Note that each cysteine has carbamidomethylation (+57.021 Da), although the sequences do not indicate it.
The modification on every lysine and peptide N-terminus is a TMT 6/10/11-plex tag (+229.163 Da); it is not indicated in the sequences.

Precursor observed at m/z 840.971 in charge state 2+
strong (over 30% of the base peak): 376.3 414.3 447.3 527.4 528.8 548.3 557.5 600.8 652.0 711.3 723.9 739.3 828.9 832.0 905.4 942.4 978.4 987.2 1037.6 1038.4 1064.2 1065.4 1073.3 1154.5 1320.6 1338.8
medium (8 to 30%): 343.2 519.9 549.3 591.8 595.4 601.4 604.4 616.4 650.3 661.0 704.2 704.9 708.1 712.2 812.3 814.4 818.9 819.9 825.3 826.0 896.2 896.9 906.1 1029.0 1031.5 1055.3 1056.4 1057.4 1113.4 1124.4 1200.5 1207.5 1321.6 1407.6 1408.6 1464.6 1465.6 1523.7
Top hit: LTISYEELSQIR, 0.90
Modifications: only the fixed ones
Elemental formula: C72[13C]4H126N17[15N]O24
Calculated monoisotopic mass: 1679.9297 Da
Share of listed intensity explained: 16%
Bond coverage: 4 of 11
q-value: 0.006
Protein's organism: Mus musculus
Observed mass: 1679.927 Da
Order not fixed by the main ion series: T2-I3, Y5-E7, L8-R12
Peak labels: 343.2 -> b1 | 557.5 -> b3 | 616.4 -> y5 | 832.0 -> precursor-H2O++ | 1037.6 -> y8 | 1038.4 -> y8 13C | 1124.4 -> y9 | 1338.8 -> y11

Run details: The sample originates from Mus musculus. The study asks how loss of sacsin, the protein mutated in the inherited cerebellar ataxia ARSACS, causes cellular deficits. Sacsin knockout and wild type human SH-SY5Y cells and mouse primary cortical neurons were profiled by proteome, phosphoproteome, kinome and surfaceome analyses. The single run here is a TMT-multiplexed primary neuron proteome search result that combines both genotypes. Proteins were proteolysed with trypsin. Fragmented by CID. MS2 resolution: low (0.5 m/z tolerance).